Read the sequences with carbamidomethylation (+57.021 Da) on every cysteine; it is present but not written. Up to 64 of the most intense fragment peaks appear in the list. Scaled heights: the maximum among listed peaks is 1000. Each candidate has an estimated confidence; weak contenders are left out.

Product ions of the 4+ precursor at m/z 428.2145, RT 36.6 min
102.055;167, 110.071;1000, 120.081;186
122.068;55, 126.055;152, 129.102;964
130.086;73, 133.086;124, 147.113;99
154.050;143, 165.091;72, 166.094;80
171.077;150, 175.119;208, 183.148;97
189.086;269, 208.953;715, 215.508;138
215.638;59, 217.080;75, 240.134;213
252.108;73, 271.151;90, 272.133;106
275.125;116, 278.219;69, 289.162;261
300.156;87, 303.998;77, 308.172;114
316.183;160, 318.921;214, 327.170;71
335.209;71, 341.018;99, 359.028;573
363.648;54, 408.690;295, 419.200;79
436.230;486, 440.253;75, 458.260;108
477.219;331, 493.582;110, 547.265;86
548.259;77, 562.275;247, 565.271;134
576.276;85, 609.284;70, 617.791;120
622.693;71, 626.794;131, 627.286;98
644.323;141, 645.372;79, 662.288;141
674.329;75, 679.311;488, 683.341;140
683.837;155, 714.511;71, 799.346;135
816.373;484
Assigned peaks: 110.071 -> imm(H), 679.311 -> y5, 436.230 -> y3, 816.373 -> y6, 477.219 -> y7^2, 408.690 -> y6^2, 189.086 -> a2, 289.162 -> y2, 562.275 -> y9^2, 175.119 -> y1, 120.081 -> imm(F), 102.055 -> imm(E), 683.837 -> y11^2+i, 644.323 -> b6, 662.288 -> y5-17, 683.341 -> y11^2, 799.346 -> y6-17, 565.271 -> y4, 626.794 -> y10^2, 617.791 -> y10-18^2, 275.125 -> int. HH, 308.172 -> int. GLH, 458.260 -> b4, 272.133 -> y2-17, 271.151 -> y2-18, 300.156 -> int. LEG, 547.265 -> y4-18, 419.200 -> y3-17, 217.080 -> b2, 674.329 -> y11-18^2, 440.253 -> b4-18, 252.108 -> int. HN, 327.170 -> b3-18
Candidates:
  SEKLEGLHHNEFNR, 99%
Mods: none
Matched intensity: 57%
Backbone bonds with an ion: 12 of 13
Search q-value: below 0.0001
Protein: Hydrogenase accessory protein HypB (hypB, A0AAI8QFP2)
Protein positions: 2-15
Species: Helicobacter cinaedi
Residues the ladder does not order: S1-E2

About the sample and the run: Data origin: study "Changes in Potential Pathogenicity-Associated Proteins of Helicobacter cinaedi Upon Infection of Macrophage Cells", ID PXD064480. The sample material stems from Helicobacter cinaedi CCUG 18818 = ATCC BAA-847. The sample: strain: ATCC BAA-847. The proteins had been digested by trypsin. For these measurements the instrument was Q Exactive HF.